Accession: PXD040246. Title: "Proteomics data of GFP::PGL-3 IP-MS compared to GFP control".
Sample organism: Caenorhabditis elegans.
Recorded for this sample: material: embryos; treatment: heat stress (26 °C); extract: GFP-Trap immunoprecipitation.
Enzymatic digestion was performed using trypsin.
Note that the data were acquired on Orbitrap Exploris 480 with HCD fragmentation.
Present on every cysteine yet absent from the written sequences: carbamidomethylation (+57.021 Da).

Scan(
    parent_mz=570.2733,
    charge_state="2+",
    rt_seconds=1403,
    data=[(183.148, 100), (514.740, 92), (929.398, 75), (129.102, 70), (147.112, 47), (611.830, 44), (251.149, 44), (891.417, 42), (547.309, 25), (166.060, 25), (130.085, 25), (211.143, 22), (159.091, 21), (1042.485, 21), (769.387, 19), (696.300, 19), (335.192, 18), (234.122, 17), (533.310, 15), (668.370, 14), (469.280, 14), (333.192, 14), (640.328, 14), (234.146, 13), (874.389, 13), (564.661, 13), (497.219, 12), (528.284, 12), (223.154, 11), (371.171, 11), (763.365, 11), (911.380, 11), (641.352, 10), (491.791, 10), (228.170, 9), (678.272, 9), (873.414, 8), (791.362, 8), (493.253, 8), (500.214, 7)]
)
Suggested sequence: PICEFSATSK (confidence 99%)
Molecular formula: C49H78N12O17S; Calculated monoisotopic mass: 1138.5329 Da; Cleavages seen: 8 of 9; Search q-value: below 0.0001; Source protein: 2-amino-3-carboxymuconate-6-semialdehyde decarboxylase (acsd-1, Q8T8B9); Residues: 2-11; Species: Caenorhabditis elegans; Observed mass: 1138.532 Da
Peak annotations: {"129.102": "y1-H2O", "130.085": "y1-NH3", "147.112": "y1", "183.148": "a2", "211.143": "b2", "234.146": "y2", "335.192": "y3", "371.171": "b3", "493.253": "y5", "500.214": "b4", "640.328": "y6", "911.380": "y8-H2O", "929.398": "y8", "1042.485": "y9"}